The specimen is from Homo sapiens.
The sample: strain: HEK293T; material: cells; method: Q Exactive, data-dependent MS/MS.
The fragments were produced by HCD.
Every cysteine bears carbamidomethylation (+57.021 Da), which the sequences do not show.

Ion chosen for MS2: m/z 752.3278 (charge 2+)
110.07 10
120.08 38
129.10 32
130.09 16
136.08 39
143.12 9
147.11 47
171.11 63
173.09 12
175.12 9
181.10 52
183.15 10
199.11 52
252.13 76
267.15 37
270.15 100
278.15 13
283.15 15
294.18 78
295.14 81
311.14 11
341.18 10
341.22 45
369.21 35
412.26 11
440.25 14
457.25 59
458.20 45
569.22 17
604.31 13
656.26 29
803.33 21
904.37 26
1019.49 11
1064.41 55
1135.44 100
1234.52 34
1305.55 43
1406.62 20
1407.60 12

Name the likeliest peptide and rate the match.
PTAVACTFSCMMK, 99%

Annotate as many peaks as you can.
ion	m/z
immonium F	120.08
y1-18	129.10
y1-17	130.09
y1	147.11
a2	171.11
internal-TA	173.09
b2-18	181.10
b2	199.11
b3-18	252.13
b3	270.15
y2	278.15
a4	341.22
b4	369.21
a5	412.26
b5	440.25
y5	656.26
y6	803.33
y7	904.37
y8	1064.41
y9	1135.44
y10	1234.52
y11	1305.55

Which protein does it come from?
Coatomer subunit gamma-1 (COPG1, Q9Y678), residues 717 to 729.

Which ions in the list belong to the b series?
b2, b3, b4 and b5.

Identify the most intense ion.
m/z: 270.15 | Ion: b3 | Description: the first 3 residues (PTA), charge 1+

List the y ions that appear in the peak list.
y1, y2, y5, y6, y7, y8, y9, y10 and y11.